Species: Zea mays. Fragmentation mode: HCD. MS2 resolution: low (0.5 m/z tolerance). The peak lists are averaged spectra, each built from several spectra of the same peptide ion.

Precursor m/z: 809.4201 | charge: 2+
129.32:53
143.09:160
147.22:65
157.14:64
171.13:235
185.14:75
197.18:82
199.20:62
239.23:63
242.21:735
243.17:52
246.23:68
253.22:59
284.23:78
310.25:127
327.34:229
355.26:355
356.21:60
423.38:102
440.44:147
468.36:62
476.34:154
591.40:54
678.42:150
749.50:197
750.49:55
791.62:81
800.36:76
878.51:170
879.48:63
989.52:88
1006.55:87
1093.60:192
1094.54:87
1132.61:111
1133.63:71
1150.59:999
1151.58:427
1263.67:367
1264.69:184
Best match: GLALLGSQEASDTEVK
Probability: 0.99
Molecular formula: C68H116N18O27; Monoisotopic mass: 1616.8257 Da; Explained intensity: 85%; Bonds covered: 13 of 15; Stretches of unproven order: G1-L2, T13-E14
Fragment ions:
129.32:53 unknown
143.09:160 a2+
147.22:65 y1+
157.14:64 unknown
171.13:235 b2+
185.14:75 unknown
197.18:82 unknown
199.20:62 unknown
239.23:63 unknown
242.21:735 b3+
243.17:52 unknown
246.23:68 y2+
253.22:59 unknown
284.23:78 unknown
310.25:127 unknown
327.34:229 a4+
355.26:355 b4+
356.21:60 b4+ iso1
423.38:102 unknown
440.44:147 a5+
468.36:62 b5+
476.34:154 y4+
591.40:54 y5+
678.42:150 y6+
749.50:197 y7+
750.49:55 y7+ iso1
791.62:81 unknown
800.36:76 parent-H2O++
878.51:170 y8+
879.48:63 y8+ iso1
989.52:88 y9-NH3+
1006.55:87 y9+
1093.60:192 y10+
1094.54:87 y10+ iso1
1132.61:111 y11-H2O+
1133.63:71 unknown
1150.59:999 y11+
1151.58:427 y11+ iso1
1263.67:367 y12+
1264.69:184 y12+ iso1